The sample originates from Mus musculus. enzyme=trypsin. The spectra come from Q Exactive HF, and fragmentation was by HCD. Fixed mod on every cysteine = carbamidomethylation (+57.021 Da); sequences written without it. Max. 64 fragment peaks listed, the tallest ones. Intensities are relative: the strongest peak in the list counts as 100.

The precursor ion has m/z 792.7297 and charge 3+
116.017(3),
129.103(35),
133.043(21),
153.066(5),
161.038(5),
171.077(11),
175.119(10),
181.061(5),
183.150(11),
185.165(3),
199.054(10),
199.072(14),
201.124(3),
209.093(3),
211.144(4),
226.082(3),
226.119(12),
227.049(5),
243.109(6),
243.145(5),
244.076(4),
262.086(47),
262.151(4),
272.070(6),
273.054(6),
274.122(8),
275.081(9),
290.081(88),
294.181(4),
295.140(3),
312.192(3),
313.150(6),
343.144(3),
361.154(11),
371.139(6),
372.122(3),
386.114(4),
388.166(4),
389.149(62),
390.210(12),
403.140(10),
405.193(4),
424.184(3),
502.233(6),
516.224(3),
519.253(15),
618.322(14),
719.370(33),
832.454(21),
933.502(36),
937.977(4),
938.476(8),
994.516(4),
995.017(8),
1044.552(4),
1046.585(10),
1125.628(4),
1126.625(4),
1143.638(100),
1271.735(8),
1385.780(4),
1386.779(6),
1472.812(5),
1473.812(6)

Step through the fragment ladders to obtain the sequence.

The neutral mass of the precursor (m/z 792.7297, 3+) is 2375.167 Da.

y ladder, starting at 19.018 for water plus a proton, read from the C-terminus:
y1 175.119: +156.101 = R
y2 262.151: +87.032 = S
y3 390.210: +128.059 = Q
y4 519.253: +129.043 = E
y5 618.322: +99.069 = V
y6 719.370: +101.048 = T
y7 832.454: +113.084 = L/I
y8 933.502: +101.048 = T
y9 1046.585: +113.083 = L/I
y10 1143.638: +97.053 = P
y11 1271.735: +128.097 = K
y12 1385.780: +114.045 = N
y13 1472.812: +87.032 = S
Taking the last y ion from MH+ leaves 903.36 = an unassigned stretch

b ladder, read from the N-terminal end, beginning with a proton (1.007):
b2 290.081: +289.074 = a gap consistent with C(+57.02) + E
b3 389.149: +99.068 = V
b4 502.233: +113.084 = L/I

Joining the ladders at b 502.233 and y 1472.812: 402.14 = an unassigned stretch

So far the sequence reads (289.074 Da)VL(402.14 Da)SNKPLTLTVEQSR, with masses in place of the unread parts. L is written for L/I.

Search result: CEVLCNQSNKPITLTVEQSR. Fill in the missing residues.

289.074: C[+57.0215]E, 289.073 by calculation
402.14: C[+57.0215]NQ, 402.132 by calculation
Whole peptide: calculated 2375.157 Da, measured 2375.167.

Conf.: secure, 99%
Peaks accounted for:
m/z 175.119: y1
m/z 262.151: y2
m/z 390.210: y3
m/z 519.253: y4
m/z 618.322: y5
m/z 719.370: y6
m/z 832.454: y7
m/z 933.502: y8
m/z 1046.585: y9
m/z 1143.638: y10
m/z 1271.735: y11
m/z 1385.780: y12
m/z 1472.812: y13
m/z 937.977: y16(2+)
m/z 994.516: y17(2+)
m/z 290.081: b2
m/z 389.149: b3
m/z 502.233: b4
m/z 1125.628: y10-18
m/z 272.070: b2-18
m/z 371.139: b3-18
m/z 133.043: a1
m/z 262.086: a2
m/z 361.154: a3
m/z 183.150: int. PI-28
m/z 201.124: int. TV
m/z 211.144: int. PI
m/z 243.109: int. NQ
m/z 243.145: int. NK
m/z 274.122: int. LC
m/z 275.081: int. CN
m/z 294.181: int. PIT-18
m/z 312.192: int. PIT
m/z 388.166: int. LCN
m/z 403.140: int. CNQ
m/z 516.224: int. LCNQ
m/z 938.476: y16(2+) iso1
m/z 995.017: y17(2+) iso1
m/z 1126.625: y10-18 iso1
m/z 1386.779: y12 iso1
m/z 1473.812: y13 iso1